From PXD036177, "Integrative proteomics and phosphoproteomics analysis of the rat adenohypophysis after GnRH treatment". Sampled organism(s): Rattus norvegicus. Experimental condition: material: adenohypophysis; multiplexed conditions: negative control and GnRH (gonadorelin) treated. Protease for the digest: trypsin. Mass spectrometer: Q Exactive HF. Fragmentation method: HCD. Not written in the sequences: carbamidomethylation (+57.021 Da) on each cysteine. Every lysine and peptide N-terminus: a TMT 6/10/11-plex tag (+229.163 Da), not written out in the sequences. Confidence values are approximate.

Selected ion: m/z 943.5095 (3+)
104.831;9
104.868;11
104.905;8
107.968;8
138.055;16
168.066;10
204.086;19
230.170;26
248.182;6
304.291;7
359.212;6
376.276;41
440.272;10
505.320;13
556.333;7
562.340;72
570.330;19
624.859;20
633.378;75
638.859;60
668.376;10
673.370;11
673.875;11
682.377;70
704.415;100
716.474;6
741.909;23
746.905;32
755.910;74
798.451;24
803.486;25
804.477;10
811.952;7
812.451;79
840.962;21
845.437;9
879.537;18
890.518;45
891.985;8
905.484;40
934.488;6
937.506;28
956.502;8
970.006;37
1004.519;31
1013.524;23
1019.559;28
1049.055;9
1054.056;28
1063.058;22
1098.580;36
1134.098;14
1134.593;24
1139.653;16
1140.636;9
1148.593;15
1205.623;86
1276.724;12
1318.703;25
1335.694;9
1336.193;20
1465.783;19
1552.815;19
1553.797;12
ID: EKYPYHSFIGEESVAAGEK
Confidence: 99%
PTMs: only the fixed ones; Monoisotopic mass: 2827.5001 Da; Error: +2.3 ppm; Explained intensity: 83%; Backbone bonds with an ion: 17 of 18; Observed mass: 2827.507 Da
Fragment ions: tag ion at 230.17 | b1 at 359.21 | y1 at 376.28 | b3 2+ at 440.27 | y2 at 505.32 | y3 at 562.34 | b5 2+ at 570.33 | y4 at 633.38 | b6 2+ at 638.86 | b7-H2O 2+ at 673.37 | b7-H2O 2+ isotope at 673.88 | b7 2+ at 682.38 | y5 at 704.42 | b2 at 716.47 | b8-H2O 2+ at 746.91 | b8 2+ at 755.91 | y6 at 803.49 | b9 2+ at 812.45 | b10 2+ at 840.96 | y14 2+ at 845.44 | b3 at 879.54 | y7 at 890.52 | b11 2+ at 905.48 | prec-H2O 3+ at 937.51 | b12 2+ at 970.01 | b13-H2O 2+ at 1004.52 | b13 2+ at 1013.52 | y8 at 1019.56 | b14-H2O 2+ at 1054.06 | b14 2+ at 1063.06 | b15 2+ at 1098.58 | b16 2+ at 1134.10 | b16 2+ isotope at 1134.59 | b5 at 1139.65 | y9 at 1148.59 | y10 at 1205.62 | b6 at 1276.72 | y11 at 1318.70 | y12 at 1465.78 | y13 at 1552.82